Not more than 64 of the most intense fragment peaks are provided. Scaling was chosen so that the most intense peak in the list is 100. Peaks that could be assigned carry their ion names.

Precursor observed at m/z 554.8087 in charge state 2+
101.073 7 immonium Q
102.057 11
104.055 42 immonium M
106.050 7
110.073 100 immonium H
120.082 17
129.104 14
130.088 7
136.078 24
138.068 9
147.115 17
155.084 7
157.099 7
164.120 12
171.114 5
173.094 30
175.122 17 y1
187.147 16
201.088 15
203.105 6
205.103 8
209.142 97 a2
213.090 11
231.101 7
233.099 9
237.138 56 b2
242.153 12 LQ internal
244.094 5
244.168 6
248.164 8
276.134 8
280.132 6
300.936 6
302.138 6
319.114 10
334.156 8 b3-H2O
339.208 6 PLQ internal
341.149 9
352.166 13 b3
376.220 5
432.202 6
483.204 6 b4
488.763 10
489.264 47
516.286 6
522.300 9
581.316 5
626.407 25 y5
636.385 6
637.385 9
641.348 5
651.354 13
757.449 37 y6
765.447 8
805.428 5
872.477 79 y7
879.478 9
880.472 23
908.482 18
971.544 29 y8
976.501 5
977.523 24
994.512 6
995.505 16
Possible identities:
- HVDMPLQIR (99%)
Modified residues: none | Chemical formula: C48H81N15O13S | Calculated mass: 1107.5859 Da | Mass error: +15.3 ppm | Share of listed intensity explained: 50% | Bonds covered: 5 of 8 | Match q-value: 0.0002 | Neutral mass: 1107.603 Da | Residues whose order the peaks leave open: P5-I8

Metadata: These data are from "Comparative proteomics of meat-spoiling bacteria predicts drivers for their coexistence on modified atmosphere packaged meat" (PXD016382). Experimental condition: material: bacterial cells; medium: meat simulation medium; time: exponential growth phase. The digesting enzyme was trypsin. Mass spectrometer Q Exactive HF-X, fragmentation HCD.